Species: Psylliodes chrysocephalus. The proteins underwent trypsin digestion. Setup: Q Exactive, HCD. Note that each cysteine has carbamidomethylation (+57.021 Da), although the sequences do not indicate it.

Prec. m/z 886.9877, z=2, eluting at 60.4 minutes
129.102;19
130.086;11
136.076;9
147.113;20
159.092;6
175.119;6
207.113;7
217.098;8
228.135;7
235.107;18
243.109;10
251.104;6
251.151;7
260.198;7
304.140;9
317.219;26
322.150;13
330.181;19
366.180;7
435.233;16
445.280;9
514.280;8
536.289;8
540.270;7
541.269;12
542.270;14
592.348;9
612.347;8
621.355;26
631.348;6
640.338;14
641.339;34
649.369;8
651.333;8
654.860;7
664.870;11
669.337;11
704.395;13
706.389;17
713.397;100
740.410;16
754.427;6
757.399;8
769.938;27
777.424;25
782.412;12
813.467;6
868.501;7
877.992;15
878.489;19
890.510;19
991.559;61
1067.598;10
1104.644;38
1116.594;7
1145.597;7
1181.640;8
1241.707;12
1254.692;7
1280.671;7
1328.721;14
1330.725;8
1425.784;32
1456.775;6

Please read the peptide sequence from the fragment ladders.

Precursor m/z = 886.9877, charge = 2+, neutral mass = 1771.961 Da.

y series, C-terminal end first, starting from the mass of water plus a proton (19.018):
y1 147.113: +128.095 = K
y2 260.198: +113.085 = L/I
y3 317.219: +57.021 = G
y4 445.280: +128.061 = Q
y5 592.348: +147.068 = F
y6 706.389: +114.041 = N
y7 777.424: +71.035 = A
y8 890.510: +113.086 = L/I
y9 991.559: +101.049 = T
y10 1104.644: +113.085 = L/I
y11 1241.707: +137.063 = H
y13 1425.784: +184.077 = a gap, perhaps P + S
Gap between the last y ion and the whole peptide (MH+): 347.18 = a gap that this step does not resolve

From the N-terminus, the b series, with one proton (1.007) as its origin:
b2 235.107: +234.100 = a gap, perhaps A + Y, or F + S, or H + P
b? 669.337: +434.230 = a gap that this step does not resolve
b? 782.412: +113.075 = L/I
b? 1067.598: +285.186 = a gap that this step does not resolve
b? 1181.640: +114.042 = N
b? 1328.721: +147.081 = F
b? 1456.775: +128.054 = Q
Subtract the last b ion from the whole peptide (MH+, less water): 298.18 = a gap that this step does not resolve

From b 235.107, y 1425.784 and the neutral mass: 113.08 = L/I

Reading, N- to C-terminus: <234.100>L<184.077>HLTLANFQGLK (unresolved stretches are given as masses). I and L are not distinguished.

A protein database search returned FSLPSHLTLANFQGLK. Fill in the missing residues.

The gap of 234.100 is FS, calculated 234.100.
The gap of 184.077 is PS, calculated 184.085.
The peptide's calculated mass is 1771.962 Da.

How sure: firm
Identified fragments: 147.113 y1 | 260.198 y2 | 317.219 y3 | 445.280 y4 | 592.348 y5 | 706.389 y6 | 777.424 y7 | 890.510 y8 | 991.559 y9 | 1104.644 y10 | 1241.707 y11 | 621.355 y11++ | 664.870 y12++ | 1425.784 y13 | 713.397 y13++ | 769.938 y14++ | 813.467 y15++ | 235.107 b2 | 669.337 b6 | 782.412 b7 | 1067.598 b10 | 1181.640 b11 | 1328.721 b12 | 1456.775 b13 | 757.399 b14++ | 129.102 y1-H2O | 130.086 y1-NH3 | 612.347 y11-H2O++ | 704.395 y13-H2O++ | 217.098 b2-H2O | 330.181 b3-H2O | 651.333 b6-H2O | 207.113 a2 | 641.339 a6 | 754.427 a7 | 877.992 precursor-H2O++ | 878.489 precursor-NH3++ | 251.151 internal-HL | 304.140 internal-PSH-H2O | 322.150 internal-PSH | 435.233 internal-LPSH | 649.369 internal-PSHLTL